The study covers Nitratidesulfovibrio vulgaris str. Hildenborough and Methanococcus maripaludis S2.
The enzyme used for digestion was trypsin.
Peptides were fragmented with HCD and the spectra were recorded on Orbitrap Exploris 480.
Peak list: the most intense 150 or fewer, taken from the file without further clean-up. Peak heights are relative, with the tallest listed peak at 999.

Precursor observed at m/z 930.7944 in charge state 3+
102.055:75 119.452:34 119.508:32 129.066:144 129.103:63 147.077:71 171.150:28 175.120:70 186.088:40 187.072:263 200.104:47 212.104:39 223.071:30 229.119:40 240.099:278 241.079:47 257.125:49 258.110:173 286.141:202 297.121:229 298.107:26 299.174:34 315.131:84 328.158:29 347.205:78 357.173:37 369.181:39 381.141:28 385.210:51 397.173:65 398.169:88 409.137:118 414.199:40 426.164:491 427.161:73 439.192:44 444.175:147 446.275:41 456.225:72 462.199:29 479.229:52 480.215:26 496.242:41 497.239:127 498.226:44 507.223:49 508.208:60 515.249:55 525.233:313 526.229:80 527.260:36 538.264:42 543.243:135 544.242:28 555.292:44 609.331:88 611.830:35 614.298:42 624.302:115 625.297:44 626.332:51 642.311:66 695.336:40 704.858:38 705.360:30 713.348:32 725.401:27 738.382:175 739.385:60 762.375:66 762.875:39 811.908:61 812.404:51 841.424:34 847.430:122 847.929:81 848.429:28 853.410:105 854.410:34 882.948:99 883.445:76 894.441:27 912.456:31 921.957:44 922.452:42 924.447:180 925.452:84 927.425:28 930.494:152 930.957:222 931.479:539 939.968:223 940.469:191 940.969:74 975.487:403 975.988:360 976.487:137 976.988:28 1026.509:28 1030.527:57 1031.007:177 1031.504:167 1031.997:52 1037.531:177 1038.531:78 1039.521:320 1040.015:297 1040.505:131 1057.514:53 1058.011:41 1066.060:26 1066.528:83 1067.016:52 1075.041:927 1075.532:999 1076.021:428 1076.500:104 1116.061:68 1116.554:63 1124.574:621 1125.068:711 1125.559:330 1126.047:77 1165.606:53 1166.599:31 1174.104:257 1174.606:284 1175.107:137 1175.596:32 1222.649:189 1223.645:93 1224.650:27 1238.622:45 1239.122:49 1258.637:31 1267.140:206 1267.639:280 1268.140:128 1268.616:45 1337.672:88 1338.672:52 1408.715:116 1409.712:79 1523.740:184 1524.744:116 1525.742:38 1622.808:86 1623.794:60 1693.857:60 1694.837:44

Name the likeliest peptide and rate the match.
EQGEVVAQANAAVDADGKLADEYVTAR
Match probability: 0.99
Other contenders: -

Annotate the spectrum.
y1 175.120 | y3 347.205 | y4 446.275 | y6 738.382 | y7 853.410 | y8 924.447 | y9 1037.531 | y11 1222.649 | y11 2+ 611.830 | y12 1337.672 | y13 1408.715 | y13 2+ 704.858 | y14 1523.740 | y14 2+ 762.375 | y15 1622.808 | y15 2+ 811.908 | y16 1693.857 | y16 2+ 847.430 | y17 2+ 882.948 | y18 2+ 939.968 | y19 2+ 975.487 | y20 2+ 1039.521 | y21 2+ 1075.041 | y22 2+ 1124.574 | y23 2+ 1174.104 | y24 2+ 1238.622 | y25 2+ 1267.140 | b2 258.110 | b3 315.131 | b4 444.175 | b5 543.243 | b6 642.311 | b7 713.348 | b9 912.456 | y20-NH3 2+ 1031.007 | y21-NH3 2+ 1066.528 | y22-NH3 2+ 1116.061 | b2-H2O 240.099 | b3-H2O 297.121 | b3-NH3 298.107 | b4-H2O 426.164 | b5-H2O 525.233 | b6-H2O 624.302 | b7-H2O 695.336 | b9-H2O 894.441 | a1 102.055 | a5 515.249 | internal QG 186.088 | internal GE 187.072 | internal AQ 200.104 | internal EV 229.119 | internal ANA 257.125 | internal GEV 286.141 | internal VAQ 299.174 | internal GEVV 385.210 | internal QGEV 414.199 | b5 M+1 544.242 | y13 2+ M+1 705.360 | y6 M+1 739.385 | y14 2+ M+1 762.875 | y15 2+ M+1 812.404 | y16 2+ M+1 847.929 | y16 2+ M+2 848.429 | y7 M+1 854.410 | y17 2+ M+1 883.445 | y8 M+1 925.452 | y18 2+ M+1 940.469 | y18 2+ M+2 940.969 | y19 2+ M+1 975.988 | y19 2+ M+2 976.487 | y19 2+ M+3 976.988 | y20-NH3 2+ M+1 1031.504 | y20-NH3 2+ M+2 1031.997 | y9 M+1 1038.531 | y20 2+ M+1 1040.015 | y22-NH3 2+ M+1 1116.554 | y22 2+ M+1 1125.068 | y22 2+ M+2 1125.559 | y23 2+ M+1 1174.606 | y23 2+ M+2 1175.107 | y11 M+1 1223.645 | y11 M+2 1224.650 | y24 2+ M+1 1239.122 | y25 2+ M+1 1267.639 | y25 2+ M+2 1268.140 | y12 M+1 1338.672 | y13 M+1 1409.712 | y14 M+1 1524.744 | y14 M+2 1525.742

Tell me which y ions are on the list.
y1, y3, y4, y6, y7, y8, y9, y11, y12, y13, y14, y15, y16, y17, y18, y19, y20, y21, y22, y23, y24 and y25.

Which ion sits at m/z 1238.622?
m/z 1238.622 = y24 2+; the last 24 residues (EVVAQANAAVDADGKLADEYVTAR), charge 2+.